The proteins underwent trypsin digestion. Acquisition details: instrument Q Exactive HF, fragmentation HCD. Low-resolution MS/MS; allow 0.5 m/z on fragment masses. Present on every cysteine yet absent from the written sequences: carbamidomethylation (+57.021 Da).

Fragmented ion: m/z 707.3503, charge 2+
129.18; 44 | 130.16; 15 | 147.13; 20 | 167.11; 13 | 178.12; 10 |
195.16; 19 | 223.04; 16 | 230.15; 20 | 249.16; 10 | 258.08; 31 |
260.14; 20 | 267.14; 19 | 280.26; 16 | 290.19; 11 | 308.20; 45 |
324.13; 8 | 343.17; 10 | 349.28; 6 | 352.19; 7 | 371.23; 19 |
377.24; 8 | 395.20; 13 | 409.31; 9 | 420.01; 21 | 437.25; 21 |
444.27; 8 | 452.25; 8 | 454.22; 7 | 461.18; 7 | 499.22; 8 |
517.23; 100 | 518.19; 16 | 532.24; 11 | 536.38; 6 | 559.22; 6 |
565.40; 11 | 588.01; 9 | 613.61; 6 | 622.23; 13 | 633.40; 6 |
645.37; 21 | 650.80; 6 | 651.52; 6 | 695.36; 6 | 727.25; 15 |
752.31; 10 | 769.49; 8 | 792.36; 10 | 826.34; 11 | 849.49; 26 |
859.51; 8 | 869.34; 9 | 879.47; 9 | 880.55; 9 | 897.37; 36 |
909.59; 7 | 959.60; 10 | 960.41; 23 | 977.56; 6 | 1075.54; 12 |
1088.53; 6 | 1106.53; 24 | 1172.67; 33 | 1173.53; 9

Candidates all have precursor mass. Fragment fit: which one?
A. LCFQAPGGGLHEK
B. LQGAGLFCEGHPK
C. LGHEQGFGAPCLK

Which one? C, LGHEQGFGAPCLK.

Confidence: near certain, 99%
Ions assigned:
m/z 147.13: y1
m/z 260.14: y2
m/z 517.23: y4
m/z 645.37: y6
m/z 792.36: y7
m/z 849.49: y8
m/z 1106.53: y10
m/z 650.80: y12²⁺
m/z 308.20: b3
m/z 437.25: b4
m/z 565.40: b5
m/z 622.23: b6
m/z 769.49: b7
m/z 826.34: b8
m/z 897.37: b9
m/z 129.18: y1-H2O
m/z 499.22: y4-H2O
m/z 960.41: y9-NH3
m/z 1088.53: y10-H2O
m/z 290.19: b3-H2O
m/z 752.31: b7-NH3
m/z 879.47: b9-H2O
m/z 280.26: a3
m/z 409.31: a4
m/z 518.19: y4+i